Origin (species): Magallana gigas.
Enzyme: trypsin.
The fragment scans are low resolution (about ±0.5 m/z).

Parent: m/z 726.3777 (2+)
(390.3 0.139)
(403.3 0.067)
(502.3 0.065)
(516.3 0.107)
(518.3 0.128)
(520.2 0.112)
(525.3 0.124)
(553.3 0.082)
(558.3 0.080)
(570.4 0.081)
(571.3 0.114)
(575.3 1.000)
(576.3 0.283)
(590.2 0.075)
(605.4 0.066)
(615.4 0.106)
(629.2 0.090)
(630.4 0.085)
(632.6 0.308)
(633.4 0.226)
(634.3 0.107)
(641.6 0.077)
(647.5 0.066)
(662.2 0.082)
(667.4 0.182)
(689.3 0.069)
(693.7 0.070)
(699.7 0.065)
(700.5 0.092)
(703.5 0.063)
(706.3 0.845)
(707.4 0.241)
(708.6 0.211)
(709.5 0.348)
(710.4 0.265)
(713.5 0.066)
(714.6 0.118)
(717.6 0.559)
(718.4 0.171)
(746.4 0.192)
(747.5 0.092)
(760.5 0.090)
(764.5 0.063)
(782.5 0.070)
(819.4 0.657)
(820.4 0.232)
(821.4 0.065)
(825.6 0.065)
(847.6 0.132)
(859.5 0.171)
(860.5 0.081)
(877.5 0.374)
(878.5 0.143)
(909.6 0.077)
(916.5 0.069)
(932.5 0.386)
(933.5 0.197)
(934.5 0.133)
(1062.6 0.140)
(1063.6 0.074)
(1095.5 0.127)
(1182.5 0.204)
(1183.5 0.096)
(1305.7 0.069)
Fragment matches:
| m/z | ion |
|---|---|
| 390.3 | y3 |
| 518.3 | y4 |
| 575.3 | y5 |
| 706.3 | y6 |
| 819.4 | y7 |
| 932.5 | y8 |
| 1095.5 | y9 |
| 1182.5 | y10 |
| 641.6 | y11 2+ |
| 520.2 | b5 |
| 746.4 | b7 |
| 877.5 | b8 |
| 1062.6 | b10 |
| 1305.7 | b12 |
| 558.3 | y5-NH3 |
| 689.3 | y6-NH3 |
| 502.3 | b5-H2O |
| 615.4 | b6-H2O |
| 859.5 | b8-H2O |
| 916.5 | b9-H2O |
| 605.4 | a6 |
| 717.6 | precursor-H2O 2+ |
| 576.3 | y5 M+1 |
| 707.4 | y6 M+1 |
| 747.5 | b7 M+1 |
| 820.4 | y7 M+1 |
| 860.5 | b8-H2O M+1 |
| 878.5 | b8 M+1 |
| 933.5 | y8 M+1 |
| 1063.6 | b10 M+1 |
| 1183.5 | y10 M+1 |
Best match: LGVSYLLMGQNEK
Assignment confidence: strong, 90%
Mods: none
Chemical formula: C64H106N16O20S
Error: -5.6 ppm
Matched intensity: 64%
Bond coverage: 10 of 12
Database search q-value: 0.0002
Neutral mass: 1450.741 Da